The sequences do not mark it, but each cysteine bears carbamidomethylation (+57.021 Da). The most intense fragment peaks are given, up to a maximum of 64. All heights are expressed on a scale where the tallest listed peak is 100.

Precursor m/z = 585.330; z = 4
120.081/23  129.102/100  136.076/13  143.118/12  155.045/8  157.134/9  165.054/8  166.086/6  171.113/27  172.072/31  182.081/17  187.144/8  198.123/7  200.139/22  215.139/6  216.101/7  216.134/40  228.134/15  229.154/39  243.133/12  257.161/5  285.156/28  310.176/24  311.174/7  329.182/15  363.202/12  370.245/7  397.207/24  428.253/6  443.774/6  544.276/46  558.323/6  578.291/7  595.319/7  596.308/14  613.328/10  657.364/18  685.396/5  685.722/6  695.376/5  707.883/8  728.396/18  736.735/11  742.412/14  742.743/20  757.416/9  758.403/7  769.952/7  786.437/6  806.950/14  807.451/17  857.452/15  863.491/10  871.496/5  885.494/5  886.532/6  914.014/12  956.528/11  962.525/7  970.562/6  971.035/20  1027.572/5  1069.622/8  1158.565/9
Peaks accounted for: 182.081 = y1 +Y, 310.176 = y2 +K, 397.207 = y3 +S, 544.276 = y4 +F, 657.364 = y5 +I, 329.182 = y5^2, 728.396 = y6 +A, 1158.565 = y10, 707.883 = y12^2 +KK, 757.416 = y13^2 +V, 806.950 = y14^2 +V, 863.491 = y15^2 +L, 914.014 = y16^2 +T, 971.035 = y17^2 +N, 1027.572 = y18^2 +L, 685.396 = y18^3, 742.412 = y20^3 +GN, 171.113 = b2 +IG, 285.156 = b3 +N, 613.328 = b6 +LNT, 962.525 = y17-NH3^2, 595.319 = b6-H2O, 596.308 = b6-NH3, 143.118 = a2, 257.161 = a3, 172.072 = internal GN, 187.144 = internal TL-CO, 198.123 = internal KS-H2O, 200.139 = internal NL-CO, 215.139 = internal TL, 216.134 = internal KS, 228.134 = internal NL, 363.202 = internal FSK, 428.253 = internal NTLV, 120.081 = F immonium, 136.076 = Y immonium, 742.743 = y20^3+i, 807.451 = y14^2+i
Ranking: {"IGNLNTLVVKKSDVEAIFSKY": "99%"}
Mods: none; Bond coverage: 16 of 20; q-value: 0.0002; Observed mass: 2337.291 Da; Order not shown by the fragments: S12-E15

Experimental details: Species sampled: Homo sapiens. Recorded for this sample: strain: HEK 293T; extract: chymotrypsin digest. The digest was prepared with chymotrypsin. MS instrument: Q Exactive | fragmentation: HCD.